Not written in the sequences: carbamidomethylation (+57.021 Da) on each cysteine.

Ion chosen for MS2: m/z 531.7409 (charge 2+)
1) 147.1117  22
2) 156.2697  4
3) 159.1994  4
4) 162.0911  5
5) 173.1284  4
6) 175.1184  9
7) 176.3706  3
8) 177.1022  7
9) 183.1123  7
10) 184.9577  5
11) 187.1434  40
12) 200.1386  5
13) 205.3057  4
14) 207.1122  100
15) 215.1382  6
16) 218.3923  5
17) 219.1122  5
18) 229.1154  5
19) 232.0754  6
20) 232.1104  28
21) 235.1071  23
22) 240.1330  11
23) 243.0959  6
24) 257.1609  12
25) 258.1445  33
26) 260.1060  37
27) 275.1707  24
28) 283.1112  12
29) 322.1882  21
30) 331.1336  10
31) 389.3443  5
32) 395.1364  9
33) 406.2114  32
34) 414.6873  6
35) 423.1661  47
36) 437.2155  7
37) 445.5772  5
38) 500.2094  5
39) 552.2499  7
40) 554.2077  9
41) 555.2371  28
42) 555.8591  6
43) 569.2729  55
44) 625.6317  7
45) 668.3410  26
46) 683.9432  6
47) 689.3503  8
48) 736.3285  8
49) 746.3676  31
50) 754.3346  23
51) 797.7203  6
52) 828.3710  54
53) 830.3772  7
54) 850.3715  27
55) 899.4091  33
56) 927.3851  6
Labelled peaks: y1 at 147.1117 | y2 at 275.1707 | y3 at 406.2114 | y4 at 569.2729 | y5 at 668.3410 | y6 at 828.3710 | y6^2+ at 414.6873 | y7 at 899.4091 | b2 at 235.1071 | b3 at 395.1364 | y2-H2O at 257.1609 | y2-NH3 at 258.1445 | y4-NH3 at 552.2499 | a2 at 207.1122 | int AC at 232.0754 | int CV-CO at 232.1104 | int CV at 260.1060 | int CVY at 423.1661 | int CVYM at 554.2077
Proposed peptide: YACVYMQK (99%)
Precursor mass error: -0.2 ppm; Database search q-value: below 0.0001; Neutral mass: 1061.467 Da

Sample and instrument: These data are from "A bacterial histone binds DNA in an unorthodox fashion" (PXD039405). The study tests whether the histone-fold protein Bd0055 is an abundant chromatin component in the predatory bacterium Bdellovibrio bacteriovorus. Label-free proteomics was done on whole cell extracts of attack-phase cells and on sucrose-gradient fractions (soluble top fraction versus nucleoid fraction) to measure protein abundance and nucleoid enrichment. This deposit holds whole cell extract runs and top-fraction runs, each in duplicate. Sample details: organism: Bdellovibrio bacteriovorus; material: cells; extract: whole cell extract; method: Q Exactive, HCD, 120 min gradient. The digest was prepared with trypsin. Fragment ions were generated by HCD.